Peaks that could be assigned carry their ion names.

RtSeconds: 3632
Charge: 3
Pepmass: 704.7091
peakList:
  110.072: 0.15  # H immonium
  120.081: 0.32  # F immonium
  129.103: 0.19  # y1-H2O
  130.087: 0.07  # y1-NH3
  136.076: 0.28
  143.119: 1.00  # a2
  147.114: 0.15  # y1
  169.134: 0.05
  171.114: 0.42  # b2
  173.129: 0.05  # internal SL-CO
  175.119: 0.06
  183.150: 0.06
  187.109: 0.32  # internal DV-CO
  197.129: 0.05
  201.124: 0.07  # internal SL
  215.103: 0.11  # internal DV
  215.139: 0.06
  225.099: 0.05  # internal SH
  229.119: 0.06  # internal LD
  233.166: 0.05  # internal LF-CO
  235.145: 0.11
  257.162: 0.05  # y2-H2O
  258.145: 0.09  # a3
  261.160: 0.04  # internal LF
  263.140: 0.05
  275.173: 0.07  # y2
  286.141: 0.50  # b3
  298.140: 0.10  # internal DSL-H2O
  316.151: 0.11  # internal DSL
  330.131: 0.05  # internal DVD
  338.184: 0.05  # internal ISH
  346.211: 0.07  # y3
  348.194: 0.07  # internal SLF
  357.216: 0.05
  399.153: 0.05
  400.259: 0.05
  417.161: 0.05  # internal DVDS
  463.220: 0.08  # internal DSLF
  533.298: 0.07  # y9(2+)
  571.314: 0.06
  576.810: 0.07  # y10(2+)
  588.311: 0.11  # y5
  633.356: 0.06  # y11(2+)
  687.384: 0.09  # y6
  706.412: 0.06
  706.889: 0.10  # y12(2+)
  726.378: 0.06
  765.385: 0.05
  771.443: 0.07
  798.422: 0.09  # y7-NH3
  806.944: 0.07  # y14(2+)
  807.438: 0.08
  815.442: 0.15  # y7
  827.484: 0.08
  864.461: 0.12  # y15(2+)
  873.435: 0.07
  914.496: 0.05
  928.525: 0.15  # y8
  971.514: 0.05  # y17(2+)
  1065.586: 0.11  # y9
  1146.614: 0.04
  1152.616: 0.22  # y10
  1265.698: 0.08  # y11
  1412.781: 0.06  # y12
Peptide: GLDVDSLFISHIQVNQAQK
Conf.: favoured, 65%
Close rivals: GLDVDALYISHIQVNQAQK (outside chance, 30%)
The fragments do not clearly separate these candidates.

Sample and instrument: The proteins were cleaved with trypsin. Fragmentation mode: HCD.